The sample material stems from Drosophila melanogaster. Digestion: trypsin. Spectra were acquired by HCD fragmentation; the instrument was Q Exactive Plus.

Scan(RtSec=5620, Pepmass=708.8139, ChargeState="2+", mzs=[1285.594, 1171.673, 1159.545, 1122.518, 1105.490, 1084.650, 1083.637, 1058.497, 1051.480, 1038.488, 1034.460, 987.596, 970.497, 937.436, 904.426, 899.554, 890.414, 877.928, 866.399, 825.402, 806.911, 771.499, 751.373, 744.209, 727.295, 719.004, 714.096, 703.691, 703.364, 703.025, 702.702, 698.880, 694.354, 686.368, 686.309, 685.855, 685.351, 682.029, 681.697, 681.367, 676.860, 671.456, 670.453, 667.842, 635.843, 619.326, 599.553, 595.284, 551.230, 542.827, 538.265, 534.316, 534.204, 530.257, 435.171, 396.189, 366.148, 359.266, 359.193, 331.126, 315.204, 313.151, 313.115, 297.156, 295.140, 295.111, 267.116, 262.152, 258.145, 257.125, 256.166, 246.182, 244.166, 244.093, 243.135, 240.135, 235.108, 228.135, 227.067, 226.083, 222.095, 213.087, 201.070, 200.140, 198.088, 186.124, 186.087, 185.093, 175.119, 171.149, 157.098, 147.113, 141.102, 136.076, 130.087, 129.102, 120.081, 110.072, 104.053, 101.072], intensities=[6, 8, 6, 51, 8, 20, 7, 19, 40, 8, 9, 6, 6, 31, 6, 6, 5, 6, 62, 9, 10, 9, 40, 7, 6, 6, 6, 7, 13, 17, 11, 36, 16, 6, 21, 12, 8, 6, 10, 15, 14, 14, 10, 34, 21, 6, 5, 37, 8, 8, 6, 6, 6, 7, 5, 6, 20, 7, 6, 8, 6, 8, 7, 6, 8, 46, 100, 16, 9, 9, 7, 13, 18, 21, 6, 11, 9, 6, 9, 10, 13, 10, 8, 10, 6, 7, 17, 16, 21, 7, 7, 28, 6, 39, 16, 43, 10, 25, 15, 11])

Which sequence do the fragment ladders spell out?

Given a precursor m/z of 708.8139 and a charge of 2+, the neutral mass equals 1415.613 Da.

y series | from C-terminus | start H2O + H+ (19.018):
y1 175.119: +156.101 = R
y2 262.152: +87.033 = S
y4 538.265: +276.113 = tentatively E + F, order unknown
y5 595.284: +57.019 = G
y6 694.354: +99.070 = V
y7 751.373: +57.019 = G
y8 866.399: +115.026 = a mass that would fit D
y9 937.436: +71.037 = A
y10 1051.480: +114.044 = N
y11 1122.518: +71.038 = A
y12 1285.594: +163.076 = Y
Subtracting the last y ion from MH+: 131.03 = M

b ions: N-terminus first, starting mass one proton (1.007):
b2 295.111: +294.104 = tentatively F + M(+15.99), or M + Y, order unknown
b3 366.148: +71.037 = A
b5 551.230: +185.082 = tentatively A + N, or G + Q, order unknown

Result: MYANA[115.026]GVG[276.113]SR, incomplete where a mass is shown.

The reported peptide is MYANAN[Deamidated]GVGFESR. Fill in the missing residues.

- N[Deamidated]: calculated 115.027, observed 115.026
- FE: calculated 276.111, observed 276.113
Calculated mass 1415.614 Da; observed 1415.613 Da.

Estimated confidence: confident, 99%
Annotated peaks: 104.053 (imm. M), 120.081 (imm. F), 129.102 (GV-CO internal), 136.076 (imm. Y), 157.098 (GV internal), 175.119 (y1), 186.087 (AN internal), 235.108 (YA internal), 244.093 (AN[Deamidated]G internal), 257.125 (ANA internal), 262.152 (y2), 267.116 (a2), 295.111 (b2), 366.148 (b3), 534.204 (b5-NH3), 538.265 (y4), 551.230 (b5), 595.284 (y5), 694.354 (y6), 751.373 (y7), 866.399 (y8), 937.436 (y9), 1034.460 (y10-NH3), 1051.480 (y10), 1105.490 (y11-NH3), 1122.518 (y11), 1285.594 (y12)